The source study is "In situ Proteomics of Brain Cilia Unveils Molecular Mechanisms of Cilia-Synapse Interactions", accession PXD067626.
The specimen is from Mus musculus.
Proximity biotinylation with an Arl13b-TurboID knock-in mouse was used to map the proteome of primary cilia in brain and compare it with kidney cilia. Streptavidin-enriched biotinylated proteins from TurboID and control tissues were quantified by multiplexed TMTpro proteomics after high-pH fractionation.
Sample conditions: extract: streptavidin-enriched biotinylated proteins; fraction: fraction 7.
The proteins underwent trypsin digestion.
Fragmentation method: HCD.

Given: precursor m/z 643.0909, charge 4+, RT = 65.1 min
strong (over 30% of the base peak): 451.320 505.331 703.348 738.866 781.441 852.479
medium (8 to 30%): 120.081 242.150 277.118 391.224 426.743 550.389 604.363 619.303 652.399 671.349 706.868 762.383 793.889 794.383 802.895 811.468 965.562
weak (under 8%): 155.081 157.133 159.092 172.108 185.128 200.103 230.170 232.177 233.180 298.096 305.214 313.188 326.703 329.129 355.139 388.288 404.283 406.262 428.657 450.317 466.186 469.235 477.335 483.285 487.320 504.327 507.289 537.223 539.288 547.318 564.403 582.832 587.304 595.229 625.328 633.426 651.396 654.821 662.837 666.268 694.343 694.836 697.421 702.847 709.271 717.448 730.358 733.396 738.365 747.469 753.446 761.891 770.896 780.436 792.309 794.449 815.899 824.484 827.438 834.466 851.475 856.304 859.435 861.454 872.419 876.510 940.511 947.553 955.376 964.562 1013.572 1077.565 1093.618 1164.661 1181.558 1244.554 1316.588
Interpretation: (+304.21)-TVFEALQAPAC(+57.02)HENM(+15.99)VK(+304.21), secure
Calculated monoisotopic mass: 2568.3326 Da
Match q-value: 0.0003
Source protein: AP-2 complex subunit alpha-1 (Ap2a1, P17426)
Residues: 482-498
Organism: Mus musculus
Measured neutral mass: 2568.334 Da
Residues the ladder does not order: none
Matched peaks: 120.081 [imm(F)] | 157.133 [int(AL-CO)] | 172.108 [int(QA-CO)] | 185.128 [int(AL)] | 200.103 [int(QA)] | 242.150 [int(LQ)] | 277.118 [int(FE)] | 298.096 [int(C(+57.02)H)] | 305.214 [tag ion] | 313.188 [int(ALQ)] | 329.129 [int(PAC(+57.02))] | 406.262 [b1] | 451.320 [y1] | 466.186 [int(PAC(+57.02)H)] | 469.235 [y9^3] | 477.335 [a2] | 487.320 [b2-H2O] | 505.331 [b2] | 507.289 [y6-CH4SO^2] | 539.288 [y6^2] | 550.389 [y2] | 587.304 [y7-CH4SO^2] | 595.229 [int(PAC(+57.02)HE)] | 619.303 [y7^2] | 633.426 [y3-CH4SO] | 652.399 [b3] | 654.821 [y8^2] | 671.349 [y9-CH4SO^2] | 694.343 [y9-H2O^2] | 694.836 [y9-NH3^2] | 697.421 [y3] | 703.348 [y9^2] | 706.868 [y10-CH4SO^2] | 709.271 [int(PAC(+57.02)HEN)] | 730.358 [y10-NH3^2] | 738.866 [y10^2] | 747.469 [y4-CH4SO] | 753.446 [a4] | 770.896 [y11-CH4SO^2] | 781.441 [b4] | 793.889 [y11-H2O^2] | 794.383 [y11-NH3^2] | 802.895 [y11^2] | 811.468 [y4] | 824.484 [a5] | 827.438 [y12-CH4SO^2] | 834.466 [b5-H2O] | 852.479 [b5] | 859.435 [y12^2] | 876.510 [y5-CH4SO] | 940.511 [y5] | 947.553 [b6-H2O] | 965.562 [b6] | 1013.572 [y6-CH4SO] | 1077.565 [y6] | 1093.618 [b7] | 1164.661 [b8]